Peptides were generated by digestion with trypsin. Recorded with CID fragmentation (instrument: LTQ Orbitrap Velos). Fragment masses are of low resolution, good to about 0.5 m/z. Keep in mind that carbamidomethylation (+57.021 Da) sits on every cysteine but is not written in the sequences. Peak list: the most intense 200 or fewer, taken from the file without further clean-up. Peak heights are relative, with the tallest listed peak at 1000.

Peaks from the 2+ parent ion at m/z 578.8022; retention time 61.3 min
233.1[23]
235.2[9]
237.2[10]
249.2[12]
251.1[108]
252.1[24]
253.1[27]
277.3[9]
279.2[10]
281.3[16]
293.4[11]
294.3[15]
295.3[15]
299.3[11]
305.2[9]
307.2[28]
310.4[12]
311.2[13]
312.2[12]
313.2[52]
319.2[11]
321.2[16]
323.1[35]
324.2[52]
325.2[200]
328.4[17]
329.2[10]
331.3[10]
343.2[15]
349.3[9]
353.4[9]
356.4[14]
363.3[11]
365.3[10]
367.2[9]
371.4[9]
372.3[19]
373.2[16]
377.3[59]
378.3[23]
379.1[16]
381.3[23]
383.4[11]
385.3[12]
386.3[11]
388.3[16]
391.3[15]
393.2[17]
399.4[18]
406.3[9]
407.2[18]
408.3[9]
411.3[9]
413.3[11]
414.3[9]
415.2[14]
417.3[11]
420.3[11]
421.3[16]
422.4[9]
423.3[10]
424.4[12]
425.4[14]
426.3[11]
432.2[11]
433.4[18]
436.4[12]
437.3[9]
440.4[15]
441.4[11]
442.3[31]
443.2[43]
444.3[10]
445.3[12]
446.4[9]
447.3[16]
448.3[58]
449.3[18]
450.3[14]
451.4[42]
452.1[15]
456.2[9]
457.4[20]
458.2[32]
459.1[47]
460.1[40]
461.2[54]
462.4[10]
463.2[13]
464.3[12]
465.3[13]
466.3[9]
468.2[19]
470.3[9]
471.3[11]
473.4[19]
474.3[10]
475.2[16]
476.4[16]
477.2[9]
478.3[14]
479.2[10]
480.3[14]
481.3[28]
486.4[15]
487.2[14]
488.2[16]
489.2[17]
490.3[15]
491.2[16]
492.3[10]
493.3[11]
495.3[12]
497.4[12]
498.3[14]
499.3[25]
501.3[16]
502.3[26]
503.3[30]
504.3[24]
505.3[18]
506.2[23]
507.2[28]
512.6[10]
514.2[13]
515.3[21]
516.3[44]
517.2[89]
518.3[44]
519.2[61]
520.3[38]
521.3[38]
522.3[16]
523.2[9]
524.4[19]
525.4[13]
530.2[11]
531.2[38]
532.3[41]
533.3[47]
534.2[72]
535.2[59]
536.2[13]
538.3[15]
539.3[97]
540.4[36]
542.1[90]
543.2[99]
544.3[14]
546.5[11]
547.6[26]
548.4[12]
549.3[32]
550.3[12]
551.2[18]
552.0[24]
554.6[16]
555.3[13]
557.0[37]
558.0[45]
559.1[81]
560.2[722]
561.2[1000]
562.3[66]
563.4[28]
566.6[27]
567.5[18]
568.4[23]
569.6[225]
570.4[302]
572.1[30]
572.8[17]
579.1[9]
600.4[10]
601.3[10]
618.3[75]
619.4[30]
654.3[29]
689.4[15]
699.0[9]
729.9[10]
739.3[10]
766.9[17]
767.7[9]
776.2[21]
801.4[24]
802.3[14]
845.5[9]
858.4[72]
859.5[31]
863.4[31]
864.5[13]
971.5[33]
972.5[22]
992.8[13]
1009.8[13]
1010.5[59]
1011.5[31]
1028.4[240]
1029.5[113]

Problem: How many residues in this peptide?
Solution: It has 11 residues.

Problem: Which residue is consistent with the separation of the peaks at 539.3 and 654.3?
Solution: The distance between the peaks is 115.0, which fits the residue mass of aspartate (D), 115.0.

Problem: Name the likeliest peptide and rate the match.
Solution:
1. KGLGFDASSFK, high

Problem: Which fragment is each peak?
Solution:
381.3 y(3)
503.3 b(5)
539.3 y(5)
540.4 y(5) isotope
569.6 precursor-H2O 2+
618.3 b(6)
619.4 b(6) isotope
654.3 y(6)
801.4 y(7)
802.3 y(7) isotope
858.4 y(8)
859.5 y(8) isotope
863.4 b(9)
864.5 b(9) isotope
971.5 y(9)
972.5 y(9) isotope
1028.4 y(10)
1029.5 y(10) isotope

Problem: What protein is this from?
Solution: Chaperonin GroEL (groEL, P0C923), residues 474 to 484.

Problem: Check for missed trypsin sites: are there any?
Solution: Yes; the enzyme missed 1, after K1.